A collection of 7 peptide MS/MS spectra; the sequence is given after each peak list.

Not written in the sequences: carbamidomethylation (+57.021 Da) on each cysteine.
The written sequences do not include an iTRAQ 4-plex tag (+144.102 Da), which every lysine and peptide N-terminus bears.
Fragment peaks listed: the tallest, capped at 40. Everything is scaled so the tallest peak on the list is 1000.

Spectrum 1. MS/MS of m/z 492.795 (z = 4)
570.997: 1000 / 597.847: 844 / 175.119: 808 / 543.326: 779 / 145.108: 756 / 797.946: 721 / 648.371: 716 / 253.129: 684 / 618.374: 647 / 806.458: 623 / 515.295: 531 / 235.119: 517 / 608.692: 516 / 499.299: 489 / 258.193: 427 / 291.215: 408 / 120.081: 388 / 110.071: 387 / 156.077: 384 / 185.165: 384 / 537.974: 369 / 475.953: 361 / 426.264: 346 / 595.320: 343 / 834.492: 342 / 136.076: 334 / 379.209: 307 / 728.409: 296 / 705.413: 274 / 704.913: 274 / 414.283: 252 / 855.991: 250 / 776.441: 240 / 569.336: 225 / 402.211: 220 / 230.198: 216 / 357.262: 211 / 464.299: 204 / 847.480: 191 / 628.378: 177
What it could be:
1) IVGELTGFRPVRPQVR, probability 0.90
Elemental formula: C86[13C]3H150N27[15N]O22 | Theoretical neutral mass: 1967.1550 Da | Protein match: D-amino-acid oxidase (Dao, P18894) | Location: 273-288 | Observed mass: 1967.151 Da
Matched peaks: immonium F (120.081), intact tag (145.108), y1 (175.119), a1 (230.198), b1 (258.193), b2 (357.262), b3 (414.283), y7²⁺ (426.264), y12³⁺ (475.953), y4 (499.299), y14³⁺ (537.974), b4 (543.326), y9-NH3²⁺ (569.336), y15³⁺ (570.997), y10-NH3²⁺ (597.847), y12-NH3²⁺ (704.913), y12-NH3²⁺+i (705.413), y14-NH3²⁺ (797.946), y14²⁺ (806.458), y7-NH3 (834.492), y15-NH3²⁺ (847.480), y15²⁺ (855.991)

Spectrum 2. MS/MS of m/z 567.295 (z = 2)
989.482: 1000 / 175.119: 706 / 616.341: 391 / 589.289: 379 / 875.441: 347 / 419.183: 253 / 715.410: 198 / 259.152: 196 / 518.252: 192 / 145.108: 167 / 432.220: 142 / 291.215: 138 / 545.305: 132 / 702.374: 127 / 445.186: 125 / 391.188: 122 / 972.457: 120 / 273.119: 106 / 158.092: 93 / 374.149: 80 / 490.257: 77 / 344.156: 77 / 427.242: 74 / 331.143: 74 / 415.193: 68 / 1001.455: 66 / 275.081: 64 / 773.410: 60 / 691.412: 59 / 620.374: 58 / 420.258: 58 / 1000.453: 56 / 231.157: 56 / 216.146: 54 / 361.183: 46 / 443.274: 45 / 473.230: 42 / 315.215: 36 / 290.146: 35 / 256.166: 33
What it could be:
1) NCVAIAADR, probability 0.99
Elemental formula: C43[13C]3H80N15[15N]O15S | Theoretical neutral mass: 1132.5781 Da | Protein match: Proteasome subunit beta type-3 (Psmb3, Q9R1P1) | Location: 18-26 | Observed mass: 1132.575 Da
Matched peaks: intact tag (145.108), y1-NH3 (158.092), y1 (175.119), a1 (231.157), int. AIA (256.166), b1 (259.152), y2-NH3 (273.119), y2 (290.146), int. CVA (331.143), y3-NH3 (344.156), y3 (361.183), a2 (391.188), y4-NH3 (415.193), b2 (419.183), y4 (432.220), a3 (490.257), b3 (518.252), y5 (545.305), b4 (589.289), y6 (616.341), b5 (702.374), y7 (715.410), b6 (773.410), y8 (875.441)

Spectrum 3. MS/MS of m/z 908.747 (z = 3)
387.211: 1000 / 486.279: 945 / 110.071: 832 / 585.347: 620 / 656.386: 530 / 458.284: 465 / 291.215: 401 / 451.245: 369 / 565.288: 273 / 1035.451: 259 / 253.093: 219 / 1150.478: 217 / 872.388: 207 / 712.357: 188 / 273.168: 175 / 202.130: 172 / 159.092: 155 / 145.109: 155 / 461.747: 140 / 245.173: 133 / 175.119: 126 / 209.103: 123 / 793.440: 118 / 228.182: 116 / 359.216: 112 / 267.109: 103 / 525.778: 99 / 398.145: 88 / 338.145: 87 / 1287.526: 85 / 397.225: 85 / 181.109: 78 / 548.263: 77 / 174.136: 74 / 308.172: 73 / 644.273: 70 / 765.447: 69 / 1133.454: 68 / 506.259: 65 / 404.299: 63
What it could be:
1) GANVVAHEQNSWHDYCFNCK, probability 0.99
Elemental formula: C112[13C]6H170N34[15N]2O35S2 | Theoretical neutral mass: 2723.2213 Da | Protein match: Four and a half LIM domains 4 (Fhl4, Q8CDC8) | Location: 233-252 | Observed mass: 2723.219 Da
Matched peaks: immonium H (110.071), intact tag (145.109), immonium W (159.092), a1 (174.136), int. AH-CO (181.109), b1 (202.130), int. AH (209.103), a2 (245.173), int. HD (253.093), int. HE (267.109), b2 (273.168), y1 (291.215), int. VAH (308.172), int. AHE (338.145), a3 (359.216), b3 (387.211), b7²⁺ (397.225), y2 (451.245), a4 (458.284), b8²⁺ (461.747), b4 (486.279), b9²⁺ (525.778), y3-NH3 (548.263), y3 (565.288), b5 (585.347), y8²⁺ (644.273), b6 (656.386), y4 (712.357), a7 (765.447), b7 (793.440), y5 (872.388), y6 (1035.451), y7-NH3 (1133.454), y7 (1150.478), y8 (1287.526)

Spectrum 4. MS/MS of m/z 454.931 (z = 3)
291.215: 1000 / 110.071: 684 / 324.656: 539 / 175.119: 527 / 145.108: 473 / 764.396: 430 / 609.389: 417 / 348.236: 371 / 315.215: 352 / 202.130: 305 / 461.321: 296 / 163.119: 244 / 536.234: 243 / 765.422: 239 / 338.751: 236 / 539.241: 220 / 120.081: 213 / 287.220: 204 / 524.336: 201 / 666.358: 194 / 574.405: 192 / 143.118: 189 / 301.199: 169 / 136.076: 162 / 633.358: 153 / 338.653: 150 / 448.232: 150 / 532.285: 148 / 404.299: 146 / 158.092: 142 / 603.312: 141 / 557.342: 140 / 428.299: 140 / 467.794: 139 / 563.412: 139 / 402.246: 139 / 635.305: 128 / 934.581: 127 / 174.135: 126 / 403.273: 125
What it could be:
1) AYCHILLGK, probability 0.99
Elemental formula: C57[13C]6H103N15[15N]2O14S | Theoretical neutral mass: 1361.7733 Da | Protein match: Protein SGT1 homolog (Sugt1, Q9CX34) | Location: 52-60 | Observed mass: 1361.771 Da
Matched peaks: immonium H (110.071), immonium Y (136.076), intact tag (145.108), y1 (291.215), b4²⁺ (338.653), y2 (348.236), y3 (461.321), b3 (539.241), y4 (574.405)

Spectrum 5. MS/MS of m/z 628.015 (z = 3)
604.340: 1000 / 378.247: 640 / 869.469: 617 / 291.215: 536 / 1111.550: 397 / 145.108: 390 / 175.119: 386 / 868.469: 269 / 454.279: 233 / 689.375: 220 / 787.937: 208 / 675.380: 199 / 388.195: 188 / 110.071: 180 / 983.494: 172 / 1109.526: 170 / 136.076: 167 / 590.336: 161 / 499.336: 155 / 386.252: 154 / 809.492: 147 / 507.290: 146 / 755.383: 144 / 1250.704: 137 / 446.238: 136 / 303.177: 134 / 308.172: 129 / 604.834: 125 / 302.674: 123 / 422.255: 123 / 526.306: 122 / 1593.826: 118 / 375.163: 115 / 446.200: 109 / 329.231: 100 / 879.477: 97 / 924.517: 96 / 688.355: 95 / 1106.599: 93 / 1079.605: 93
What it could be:
1) YIERPYLQAPESK, probability 0.98
Elemental formula: C81[13C]6H136N20[15N]2O24 | Theoretical neutral mass: 1881.0240 Da | Protein match: Spermatogenesis associated 31 subfamily E member 1 (Spata31e1, A0A1Y7VN40) | Location: 452-464 | Observed mass: 1881.023 Da
Matched peaks: immonium Y (136.076), intact tag (145.108), y1 (291.215), y4²⁺ (302.674), b1 (308.172), y2 (378.247), y3 (507.290), y4 (604.340), y5 (675.380), b4-NH3 (689.375), y12²⁺ (787.937), b7 (1079.605)

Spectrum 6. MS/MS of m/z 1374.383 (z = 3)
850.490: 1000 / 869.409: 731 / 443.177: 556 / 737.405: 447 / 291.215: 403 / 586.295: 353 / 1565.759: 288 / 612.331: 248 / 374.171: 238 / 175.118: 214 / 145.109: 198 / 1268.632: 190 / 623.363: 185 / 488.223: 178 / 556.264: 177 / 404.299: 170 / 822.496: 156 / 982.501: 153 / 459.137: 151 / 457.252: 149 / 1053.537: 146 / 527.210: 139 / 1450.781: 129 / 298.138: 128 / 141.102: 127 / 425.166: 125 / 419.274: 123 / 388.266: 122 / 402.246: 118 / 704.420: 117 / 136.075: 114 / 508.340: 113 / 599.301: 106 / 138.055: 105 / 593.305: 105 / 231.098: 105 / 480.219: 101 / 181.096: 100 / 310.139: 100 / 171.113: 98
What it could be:
1) IHLDNLPFEVQPLPTEDIAIGVPAESQALPADENPAR, probability 0.90
Elemental formula: C181[13C]3H290N47[15N]O59 | Theoretical neutral mass: 4120.1239 Da | Protein match: Fibrous sheath CABYR-binding protein (Fscb, A1EGX6) | Location: 798-834 | Observed mass: 4120.127 Da
Matched peaks: intact tag (145.109), int. IG (171.113), y1 (175.118), int. TE (231.098), int. PAE (298.138), int. PFE (374.171), int. PTED (443.177), y4 (457.252), int. HLDN (480.219), b3 (508.340), int. PADEN (527.210), int. PTEDI (556.264), y5 (586.295), b9²⁺ (612.331), b4 (623.363), b5 (737.405), a6 (822.496), b6 (850.490), y8 (869.409), y9 (982.501), y10 (1053.537), y12 (1268.632), b11 (1450.781), y15 (1565.759)

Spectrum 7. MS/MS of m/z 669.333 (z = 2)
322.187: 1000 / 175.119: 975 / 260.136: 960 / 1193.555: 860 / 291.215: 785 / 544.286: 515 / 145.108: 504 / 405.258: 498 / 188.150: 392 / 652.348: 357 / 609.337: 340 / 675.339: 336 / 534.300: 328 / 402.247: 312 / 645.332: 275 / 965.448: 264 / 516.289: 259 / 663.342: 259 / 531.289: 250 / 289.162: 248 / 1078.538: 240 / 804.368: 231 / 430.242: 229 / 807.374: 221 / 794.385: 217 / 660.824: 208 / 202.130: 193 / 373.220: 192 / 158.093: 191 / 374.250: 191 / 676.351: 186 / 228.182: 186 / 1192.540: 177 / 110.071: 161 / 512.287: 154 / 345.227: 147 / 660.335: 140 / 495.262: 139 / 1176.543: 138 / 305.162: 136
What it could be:
1) DLGNMEENK, probability 0.99
Elemental formula: C49[13C]6H92N14[15N]2O20S | Theoretical neutral mass: 1336.6537 Da | Protein match: CD166 antigen (Alcam, Q61490) | Location: 564-572 | Observed mass: 1336.651 Da
Matched peaks: intact tag (145.108), b1 (260.136), y1 (291.215), a2 (345.227), b2 (373.220), a3 (402.247), y2 (405.258), b3 (430.242), y3-H2O (516.289), y3 (534.300), b4 (544.286), y4-H2O (645.332), parent-H2O²⁺ (660.335), parent-NH3²⁺ (660.824), y4 (663.342), y5 (794.385), b6 (804.368), y7 (965.448), y8 (1078.538)

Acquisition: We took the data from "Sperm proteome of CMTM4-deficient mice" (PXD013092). The sample material stems from Mus musculus. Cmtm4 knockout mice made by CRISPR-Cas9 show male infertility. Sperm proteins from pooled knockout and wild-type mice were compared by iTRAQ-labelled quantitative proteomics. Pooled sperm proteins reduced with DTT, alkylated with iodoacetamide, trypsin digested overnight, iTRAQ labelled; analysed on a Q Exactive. The sample: material: sperm; itraq mix: Cmtm4 knockout and wild type. Digestion was done with trypsin. MS used: Q Exactive.